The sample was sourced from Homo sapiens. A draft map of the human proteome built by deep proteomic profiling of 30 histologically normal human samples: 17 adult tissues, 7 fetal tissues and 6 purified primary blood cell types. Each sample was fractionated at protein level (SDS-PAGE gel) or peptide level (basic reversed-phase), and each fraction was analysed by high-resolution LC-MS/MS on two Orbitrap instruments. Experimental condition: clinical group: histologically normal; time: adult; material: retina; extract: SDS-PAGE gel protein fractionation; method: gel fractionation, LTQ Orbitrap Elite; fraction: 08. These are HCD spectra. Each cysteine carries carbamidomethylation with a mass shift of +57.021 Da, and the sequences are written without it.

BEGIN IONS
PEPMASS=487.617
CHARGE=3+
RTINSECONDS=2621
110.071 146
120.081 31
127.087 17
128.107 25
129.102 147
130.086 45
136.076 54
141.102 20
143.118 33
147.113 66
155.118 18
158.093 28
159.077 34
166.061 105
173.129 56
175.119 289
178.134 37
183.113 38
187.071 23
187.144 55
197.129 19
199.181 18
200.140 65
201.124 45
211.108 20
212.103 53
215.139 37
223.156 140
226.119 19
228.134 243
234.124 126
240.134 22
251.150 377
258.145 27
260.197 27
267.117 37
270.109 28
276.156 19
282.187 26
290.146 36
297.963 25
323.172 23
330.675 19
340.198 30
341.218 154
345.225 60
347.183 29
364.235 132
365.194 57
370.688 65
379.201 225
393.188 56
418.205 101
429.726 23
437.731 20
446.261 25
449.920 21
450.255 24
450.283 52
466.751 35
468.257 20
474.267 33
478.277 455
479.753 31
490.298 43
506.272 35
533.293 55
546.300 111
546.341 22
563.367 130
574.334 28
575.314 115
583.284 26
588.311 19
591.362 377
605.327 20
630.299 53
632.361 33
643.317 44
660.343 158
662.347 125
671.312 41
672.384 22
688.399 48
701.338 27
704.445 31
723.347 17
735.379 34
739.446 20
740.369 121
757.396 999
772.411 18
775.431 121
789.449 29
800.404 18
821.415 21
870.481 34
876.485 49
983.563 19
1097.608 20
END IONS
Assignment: LHINLIPNKQDR, 99%
Modifications: none; Protein: Heat shock protein HSP 90-alpha (HSP90AA1, P07900); Location: 76-87; Protein's organism: Homo sapiens; Order taken from the database: none
Labelled peaks: imm(H) = 110.071; y1-NH3 = 158.093; y1 = 175.119; int IN-CO = 200.140; int PN = 212.103; a2 = 223.156; int IN = 228.134; b2 = 251.150; y2 = 290.146; y5^2+ = 330.675; int PNK = 340.198; int INL = 341.218; b3 = 364.235; int HIN = 365.194; y6-NH3^2+ = 370.688; y6^2+ = 379.201; y3 = 418.205; y11^3+ = 449.920; y11^3+ iso1 = 450.255; a4 = 450.283; int PNKQ = 468.257; b4 = 478.277; y4 = 546.300; a5 = 563.367; b5-NH3 = 574.334; int PNKQD = 583.284; b5 = 591.362; y5-NH3 = 643.317; y5 = 660.343; b6 = 704.445; y6-NH3 = 740.369; y6 = 757.396; y7 = 870.481; y8 = 983.563; y9 = 1097.608